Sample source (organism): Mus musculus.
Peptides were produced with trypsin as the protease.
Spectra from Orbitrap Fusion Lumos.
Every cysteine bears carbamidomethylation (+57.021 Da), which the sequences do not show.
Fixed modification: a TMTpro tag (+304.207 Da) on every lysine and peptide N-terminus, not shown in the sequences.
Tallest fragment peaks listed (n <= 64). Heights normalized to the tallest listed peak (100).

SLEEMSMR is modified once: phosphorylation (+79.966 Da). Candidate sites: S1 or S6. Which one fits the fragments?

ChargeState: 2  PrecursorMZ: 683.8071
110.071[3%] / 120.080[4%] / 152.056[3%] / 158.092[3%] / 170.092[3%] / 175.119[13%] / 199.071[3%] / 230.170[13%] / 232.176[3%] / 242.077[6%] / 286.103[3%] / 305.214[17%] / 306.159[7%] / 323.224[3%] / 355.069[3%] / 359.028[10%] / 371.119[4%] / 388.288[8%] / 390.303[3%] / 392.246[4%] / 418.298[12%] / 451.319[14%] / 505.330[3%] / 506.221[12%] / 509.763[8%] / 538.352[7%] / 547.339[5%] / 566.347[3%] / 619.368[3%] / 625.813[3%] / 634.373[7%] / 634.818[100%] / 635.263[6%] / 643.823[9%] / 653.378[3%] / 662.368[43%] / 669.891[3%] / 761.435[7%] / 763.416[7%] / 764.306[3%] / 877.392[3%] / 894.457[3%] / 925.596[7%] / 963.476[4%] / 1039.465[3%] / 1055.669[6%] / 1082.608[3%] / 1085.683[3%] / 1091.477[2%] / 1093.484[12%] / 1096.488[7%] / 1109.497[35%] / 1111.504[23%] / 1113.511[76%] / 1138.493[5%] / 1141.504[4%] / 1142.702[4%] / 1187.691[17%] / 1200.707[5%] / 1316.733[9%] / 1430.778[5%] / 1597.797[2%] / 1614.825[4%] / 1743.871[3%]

S6, not S1, is consistent with b1 at 392.246, b3 at 634.373 and b4 at 763.416. SLEEMS[+79.9663]MR, modified at S6.

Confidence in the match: confident
Peak labels: {"y1-17": 158.092, "y1": 175.119, "intact tag": 305.214, "y2": 306.159, "b1": 392.246, "b2": 505.330, "y4-98": 506.221, "b3": 634.373, "precursor-98(2+)": 634.818, "y5-98": 635.263, "b4": 763.416, "y6-98": 764.306, "y7-98": 877.392, "b5": 894.457, "b6-98": 963.476}